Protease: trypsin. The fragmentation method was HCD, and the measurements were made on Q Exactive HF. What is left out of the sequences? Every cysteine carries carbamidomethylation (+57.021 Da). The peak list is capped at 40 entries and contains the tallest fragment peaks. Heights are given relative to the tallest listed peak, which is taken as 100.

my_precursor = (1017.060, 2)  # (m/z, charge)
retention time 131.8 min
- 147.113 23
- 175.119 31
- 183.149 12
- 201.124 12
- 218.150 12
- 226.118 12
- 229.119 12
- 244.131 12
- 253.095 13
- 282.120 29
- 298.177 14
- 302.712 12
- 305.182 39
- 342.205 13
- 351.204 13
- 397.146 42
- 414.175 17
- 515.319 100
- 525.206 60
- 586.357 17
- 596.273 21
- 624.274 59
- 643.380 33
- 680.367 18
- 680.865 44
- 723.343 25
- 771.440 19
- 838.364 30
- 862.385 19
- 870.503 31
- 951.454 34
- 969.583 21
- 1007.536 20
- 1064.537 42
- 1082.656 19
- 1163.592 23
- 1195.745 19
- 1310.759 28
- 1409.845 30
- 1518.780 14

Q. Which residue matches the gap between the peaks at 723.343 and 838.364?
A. Delta = 115.021; match: aspartate (D) (residue mass 115.027).

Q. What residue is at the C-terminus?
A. Lysine, K.

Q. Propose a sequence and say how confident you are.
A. SGHDQVVDLLVVQGAPISAK
P(correct): 0.99

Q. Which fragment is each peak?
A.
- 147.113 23 y1
- 175.119 31 ?
- 183.149 12 ?
- 201.124 12 y2-17
- 218.150 12 y2
- 226.118 12 internal GAP
- 229.119 12 internal DL
- 244.131 12 ?
- 253.095 13 internal HD
- 282.120 29 b3
- 298.177 14 internal PIS
- 302.712 12 ?
- 305.182 39 y3
- 342.205 13 internal DLL
- 351.204 13 ?
- 397.146 42 b4
- 414.175 17 ?
- 515.319 100 y5
- 525.206 60 b5
- 586.357 17 y6
- 596.273 21 ?
- 624.274 59 b6
- 643.380 33 y7
- 680.367 18 ?
- 680.865 44 ?
- 723.343 25 b7
- 771.440 19 y8
- 838.364 30 b8
- 862.385 19 ?
- 870.503 31 y9
- 951.454 34 b9
- 969.583 21 y10
- 1007.536 20 ?
- 1064.537 42 b10
- 1082.656 19 y11
- 1163.592 23 b11
- 1195.745 19 y12
- 1310.759 28 y13
- 1409.845 30 y14
- 1518.780 14 b15

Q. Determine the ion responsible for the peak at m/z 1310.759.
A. The annotation at m/z 1310.759 is y13, which stands for the last 13 residues (DLLVVQGAPISAK), charge 1+.

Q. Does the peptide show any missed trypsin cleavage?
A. It has none.

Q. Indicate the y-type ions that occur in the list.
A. y1, y2, y3, y5, y6, y7, y8, y9, y10, y11, y12, y13 and y14.